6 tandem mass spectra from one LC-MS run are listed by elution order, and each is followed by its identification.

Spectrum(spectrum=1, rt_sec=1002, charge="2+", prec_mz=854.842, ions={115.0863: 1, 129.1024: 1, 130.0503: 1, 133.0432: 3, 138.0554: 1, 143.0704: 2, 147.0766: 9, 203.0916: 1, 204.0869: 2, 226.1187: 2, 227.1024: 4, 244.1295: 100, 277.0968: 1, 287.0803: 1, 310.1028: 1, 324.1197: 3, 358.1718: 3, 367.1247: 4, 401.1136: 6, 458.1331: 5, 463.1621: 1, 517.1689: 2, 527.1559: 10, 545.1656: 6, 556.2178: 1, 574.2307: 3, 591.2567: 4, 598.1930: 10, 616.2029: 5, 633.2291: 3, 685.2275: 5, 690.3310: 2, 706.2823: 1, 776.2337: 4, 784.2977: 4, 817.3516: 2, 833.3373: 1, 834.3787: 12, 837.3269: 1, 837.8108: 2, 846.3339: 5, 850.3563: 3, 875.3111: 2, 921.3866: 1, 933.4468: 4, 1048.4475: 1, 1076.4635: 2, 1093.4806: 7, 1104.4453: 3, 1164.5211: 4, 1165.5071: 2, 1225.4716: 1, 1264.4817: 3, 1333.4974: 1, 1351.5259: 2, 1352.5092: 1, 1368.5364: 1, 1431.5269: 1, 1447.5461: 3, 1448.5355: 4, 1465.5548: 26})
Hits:
  [Gln->pyro-Glu]-QEC[Carbamidomethyl]GSAC[Carbamidomethyl]VKTC[Carbamidomethyl]SNPQ	high
Elemental formula: C65H105N21O27S3; Matched intensity: 81%; Backbone bonds with an ion: 12 of 14; Protein match: Mucin-6 (MUC6, Q6W4X9); Neutral mass: 1707.669 Da
Explained peaks:
130.05	y1-NH3
133.04	Imm-C(cam)
147.08	y1
226.12	y2-H2O
227.10	y2-NH3
244.13	y2
358.17	y3
401.11	b3
458.13	b4
463.16	internal-TC[Carbamidomethyl]SN
517.17	a5
527.16	b5-H2O
545.17	b5
598.19	b6-H2O
616.20	b6
706.28	y6
776.23	b7
817.35	y7-NH3
834.38	y7
846.33	precursor-NH3 2+
875.31	b8
933.45	y8
1076.46	y9-NH3
1093.48	y9
1104.45	b10
1164.52	y10
1264.48	b11
1333.50	b12-H2O
1447.55	b13-H2O
1448.54	b13-NH3
1465.55	b13

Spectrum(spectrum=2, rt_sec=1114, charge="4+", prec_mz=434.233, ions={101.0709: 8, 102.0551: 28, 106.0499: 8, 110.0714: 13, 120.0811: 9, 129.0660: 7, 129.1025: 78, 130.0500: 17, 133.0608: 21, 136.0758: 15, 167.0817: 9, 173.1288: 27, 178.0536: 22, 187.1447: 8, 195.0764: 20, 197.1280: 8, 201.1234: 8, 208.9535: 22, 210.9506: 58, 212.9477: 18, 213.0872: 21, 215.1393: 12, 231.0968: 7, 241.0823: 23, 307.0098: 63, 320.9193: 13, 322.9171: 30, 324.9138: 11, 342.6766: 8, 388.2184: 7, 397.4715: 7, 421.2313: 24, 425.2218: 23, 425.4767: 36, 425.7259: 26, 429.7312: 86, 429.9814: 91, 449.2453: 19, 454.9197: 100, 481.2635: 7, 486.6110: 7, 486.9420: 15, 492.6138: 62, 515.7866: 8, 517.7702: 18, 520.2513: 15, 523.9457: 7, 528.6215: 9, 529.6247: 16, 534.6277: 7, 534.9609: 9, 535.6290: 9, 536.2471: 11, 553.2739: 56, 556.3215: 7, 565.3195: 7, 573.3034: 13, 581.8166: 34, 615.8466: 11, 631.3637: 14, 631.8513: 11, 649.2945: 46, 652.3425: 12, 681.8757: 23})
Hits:
  EELTVKIKC[Carbamidomethyl]DKEKN	high
Elemental formula: C73H128N20O26S; Matched intensity: 37%; Backbone bonds with an ion: 6 of 13; Protein match: Endoplasmin (HSP90B1, P14625); Neutral mass: 1732.903 Da
Explained peaks:
102.06	a1
133.06	y1
231.10	a2
241.08	b2-H2O
388.22	y9 3+
429.73	precursor-H2O 4+
429.98	precursor-NH3 4+
454.92	y11 3+
492.61	y12 3+
517.77	y8 2+
534.63	b13 3+
534.96	b13 3+ M+1
535.63	y13 3+
573.30	y9-NH3 2+
581.82	y9 2+
681.88	y11 2+

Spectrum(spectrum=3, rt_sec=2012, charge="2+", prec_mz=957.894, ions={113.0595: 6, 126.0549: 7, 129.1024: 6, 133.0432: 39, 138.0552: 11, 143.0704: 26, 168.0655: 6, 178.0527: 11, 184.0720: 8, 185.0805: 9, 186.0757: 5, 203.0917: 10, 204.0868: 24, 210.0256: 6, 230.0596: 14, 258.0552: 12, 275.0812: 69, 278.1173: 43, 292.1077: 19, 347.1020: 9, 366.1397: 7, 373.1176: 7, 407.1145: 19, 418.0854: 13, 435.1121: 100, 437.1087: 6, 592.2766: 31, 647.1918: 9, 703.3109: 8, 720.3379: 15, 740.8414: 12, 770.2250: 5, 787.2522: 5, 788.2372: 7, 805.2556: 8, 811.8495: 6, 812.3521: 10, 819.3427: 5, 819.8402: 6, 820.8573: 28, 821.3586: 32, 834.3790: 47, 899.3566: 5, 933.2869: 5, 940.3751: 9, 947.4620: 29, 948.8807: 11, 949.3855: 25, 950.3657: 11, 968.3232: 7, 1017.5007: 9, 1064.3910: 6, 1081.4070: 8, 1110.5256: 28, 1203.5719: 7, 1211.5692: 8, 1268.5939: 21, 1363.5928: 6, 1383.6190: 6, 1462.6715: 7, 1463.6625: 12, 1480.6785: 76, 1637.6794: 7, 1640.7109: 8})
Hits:
  C[Carbamidomethyl]NC[Carbamidomethyl]PDGTYLNQKGEC[Carbamidomethyl]V	high
Elemental formula: C76H119N23O29S3; Matched intensity: 77%; Backbone bonds with an ion: 12 of 15; Protein match: Mucin-6 (MUC6, Q6W4X9); Neutral mass: 1913.773 Da
Explained peaks:
133.04	a1
258.06	b2-NH3
275.08	b2
278.12	y2
347.10	internal-GEC[Carbamidomethyl]
373.12	internal-C[Carbamidomethyl]PD
407.11	a3
418.09	b3-NH3
435.11	b3
592.28	y5
647.19	b5
703.31	y6-NH3
720.34	y6
740.84	y13 2+
787.25	b7-H2O
788.24	b7-NH3
805.26	b7
811.85	y14-H2O 2+
812.35	y14-NH3 2+
819.34	b14 2+
819.84	b14 2+ M+1
820.86	y14 2+
821.36	y14 2+ M+1
834.38	y7
899.36	b15 2+
947.46	y8
948.88	precursor-H2O 2+
949.39	precursor-NH3 2+
968.32	b8
1064.39	b9-NH3
1081.41	b9
1110.53	y9
1211.57	y10
1268.59	y11
1383.62	y12
1462.67	y13-H2O
1463.66	y13-NH3
1480.68	y13
1637.68	b14
1640.71	y14

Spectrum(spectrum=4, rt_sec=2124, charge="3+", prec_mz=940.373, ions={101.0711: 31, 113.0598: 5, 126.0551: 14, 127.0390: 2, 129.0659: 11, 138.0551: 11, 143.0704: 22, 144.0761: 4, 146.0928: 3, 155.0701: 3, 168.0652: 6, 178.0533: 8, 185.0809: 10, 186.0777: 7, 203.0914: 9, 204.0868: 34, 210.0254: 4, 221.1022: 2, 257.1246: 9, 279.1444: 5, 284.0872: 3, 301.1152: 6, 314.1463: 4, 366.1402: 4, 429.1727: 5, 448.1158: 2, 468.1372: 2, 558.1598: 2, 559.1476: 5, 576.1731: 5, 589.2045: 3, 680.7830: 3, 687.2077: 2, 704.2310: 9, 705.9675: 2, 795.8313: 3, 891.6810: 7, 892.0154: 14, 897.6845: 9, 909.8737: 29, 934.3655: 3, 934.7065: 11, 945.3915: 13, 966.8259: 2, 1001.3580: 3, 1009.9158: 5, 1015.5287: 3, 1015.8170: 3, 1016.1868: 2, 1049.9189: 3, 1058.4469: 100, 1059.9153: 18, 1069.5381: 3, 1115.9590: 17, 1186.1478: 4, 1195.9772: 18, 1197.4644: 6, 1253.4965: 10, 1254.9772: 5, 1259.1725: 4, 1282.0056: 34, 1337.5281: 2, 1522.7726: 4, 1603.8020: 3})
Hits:
  GAQGDC[Carbamidomethyl]DPEAPMTEGTRC[Carbamidomethyl]C[Carbamidomethyl]RQEMY	fairly high
Elemental formula: C109H171N35O43S5; Matched intensity: 58%; Backbone bonds with an ion: 11 of 23; Neutral mass: 2818.097 Da
Explained peaks:
101.07	a2
129.07	b2
257.12	b3
301.12	internal-QGD
314.15	b4
429.17	b5
448.12	internal-GDC[Carbamidomethyl]D
589.20	b6
680.78	y10 2+
687.21	b7-NH3
704.23	b7
795.83	y12 2+
897.68	y22 3+
909.87	y14 2+
934.37	precursor-H2O 3+
934.71	precursor-NH3 3+
945.39	y15 2+
1001.36	b10
1009.92	y16 2+
1049.92	y17-NH3 2+
1058.45	y17 2+
1115.96	y18 2+
1195.98	y19 2+
1253.50	y20 2+
1282.01	y21 2+
1337.53	y22-NH3 2+

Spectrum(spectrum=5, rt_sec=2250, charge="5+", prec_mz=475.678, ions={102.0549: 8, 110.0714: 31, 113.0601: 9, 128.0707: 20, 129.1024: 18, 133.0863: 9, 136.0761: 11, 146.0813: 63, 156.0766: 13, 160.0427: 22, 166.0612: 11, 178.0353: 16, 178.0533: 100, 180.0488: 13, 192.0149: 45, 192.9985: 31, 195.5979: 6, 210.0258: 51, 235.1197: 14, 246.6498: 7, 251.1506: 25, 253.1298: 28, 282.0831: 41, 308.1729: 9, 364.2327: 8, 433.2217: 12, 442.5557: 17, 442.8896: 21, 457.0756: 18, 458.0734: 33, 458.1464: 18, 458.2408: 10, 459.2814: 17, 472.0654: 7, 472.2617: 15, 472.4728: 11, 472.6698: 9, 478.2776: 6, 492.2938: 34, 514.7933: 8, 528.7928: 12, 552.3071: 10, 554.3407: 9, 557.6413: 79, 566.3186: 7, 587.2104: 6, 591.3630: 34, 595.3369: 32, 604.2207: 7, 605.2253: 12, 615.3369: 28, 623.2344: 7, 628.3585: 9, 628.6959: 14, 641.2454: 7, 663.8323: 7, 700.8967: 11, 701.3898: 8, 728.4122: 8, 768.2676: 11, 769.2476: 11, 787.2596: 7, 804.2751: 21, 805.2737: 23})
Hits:
  LHLQVLSTRNENKLLPKHPH	high
Elemental formula: C106H176N34O28; Matched intensity: 32%; Backbone bonds with an ion: 9 of 19; Protein match: Desmoglein-2 (DSG2, Q14126); Neutral mass: 2373.354 Da
Explained peaks:
102.05	Imm-E
110.07	Imm-H
156.08	y1
195.60	y3 2+
235.12	y2-H2O
246.65	b4 2+
251.15	b2
253.13	y2
308.17	y5 2+
364.23	b3
478.28	internal-HLQV
492.29	b4
557.64	y14 3+
591.36	b5
595.34	y15 3+
615.34	y5
628.36	y16 3+
628.70	y16 3+ M+1

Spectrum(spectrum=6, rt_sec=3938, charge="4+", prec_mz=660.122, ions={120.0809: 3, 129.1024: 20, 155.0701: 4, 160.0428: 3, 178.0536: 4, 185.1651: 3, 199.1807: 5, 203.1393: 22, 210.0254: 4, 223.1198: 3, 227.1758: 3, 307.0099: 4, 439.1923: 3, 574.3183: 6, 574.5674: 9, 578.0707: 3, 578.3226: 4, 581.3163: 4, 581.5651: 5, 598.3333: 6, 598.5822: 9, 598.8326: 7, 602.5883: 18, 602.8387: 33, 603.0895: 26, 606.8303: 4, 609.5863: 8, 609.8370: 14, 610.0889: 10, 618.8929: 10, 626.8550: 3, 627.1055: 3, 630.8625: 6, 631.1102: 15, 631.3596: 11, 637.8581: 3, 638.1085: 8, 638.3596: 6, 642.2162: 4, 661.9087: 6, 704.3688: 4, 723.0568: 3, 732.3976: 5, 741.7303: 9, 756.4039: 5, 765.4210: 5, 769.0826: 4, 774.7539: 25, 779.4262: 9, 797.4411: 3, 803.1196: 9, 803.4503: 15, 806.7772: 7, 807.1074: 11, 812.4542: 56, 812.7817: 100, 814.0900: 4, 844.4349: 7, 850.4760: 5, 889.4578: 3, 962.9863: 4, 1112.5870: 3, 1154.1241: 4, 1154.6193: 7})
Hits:
  KSEIAHRFKDLGEEHFKGLVLIA	fairly high
Elemental formula: C121H193N33O33; Matched intensity: 37%; Backbone bonds with an ion: 7 of 22; Protein match: Albumin (ALB, P02769); Neutral mass: 2636.459 Da
Explained peaks:
120.08	Imm-F
203.14	y2
606.83	b10 2+
741.73	b19 3+
756.40	b13 2+
774.75	b20 3+
812.45	b21 3+
812.78	b21 3+ M+1
889.46	b15 2+
962.99	b16 2+

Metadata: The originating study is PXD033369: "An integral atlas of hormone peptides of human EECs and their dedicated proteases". The analysed material came from Homo sapiens. Sample details: genotype: wild type. Undigested sample; no protease applied. MS instrument: Orbitrap Exploris 480.